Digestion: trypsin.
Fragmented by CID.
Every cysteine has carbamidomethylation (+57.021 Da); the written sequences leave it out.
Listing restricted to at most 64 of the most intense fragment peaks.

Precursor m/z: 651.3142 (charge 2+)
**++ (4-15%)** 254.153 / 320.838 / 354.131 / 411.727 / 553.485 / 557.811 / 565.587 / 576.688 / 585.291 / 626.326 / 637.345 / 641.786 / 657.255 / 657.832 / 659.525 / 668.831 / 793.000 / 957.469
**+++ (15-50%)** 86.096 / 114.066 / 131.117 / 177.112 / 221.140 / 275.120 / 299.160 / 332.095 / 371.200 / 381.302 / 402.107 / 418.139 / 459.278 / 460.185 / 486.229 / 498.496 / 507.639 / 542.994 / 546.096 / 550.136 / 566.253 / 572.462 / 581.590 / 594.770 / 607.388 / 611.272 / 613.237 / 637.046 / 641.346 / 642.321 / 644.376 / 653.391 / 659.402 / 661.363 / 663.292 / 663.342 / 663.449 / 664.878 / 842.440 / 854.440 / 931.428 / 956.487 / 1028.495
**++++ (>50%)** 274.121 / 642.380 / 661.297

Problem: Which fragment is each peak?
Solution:
y3+	371.200
y4+	486.229
y5+	585.291
y8+	842.440
y9+	957.469
y10+	1028.495
y11++	594.770
b2+	274.121
b4+	460.185
b9+	931.428
internal CADA	418.139
Imm-L/I	86.096

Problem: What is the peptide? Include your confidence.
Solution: LCADASVVN[+0.9840]SHK [95%]

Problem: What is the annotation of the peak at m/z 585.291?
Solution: That's y5+ at m/z 585.291, in other words the last 5 residues (VNSHK), charge 1+.

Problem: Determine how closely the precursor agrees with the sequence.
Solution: From the calculated m/z, 651.3114, an error of +4.4 ppm follows.

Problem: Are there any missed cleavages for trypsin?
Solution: No.

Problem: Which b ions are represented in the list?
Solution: b2, b4 and b9.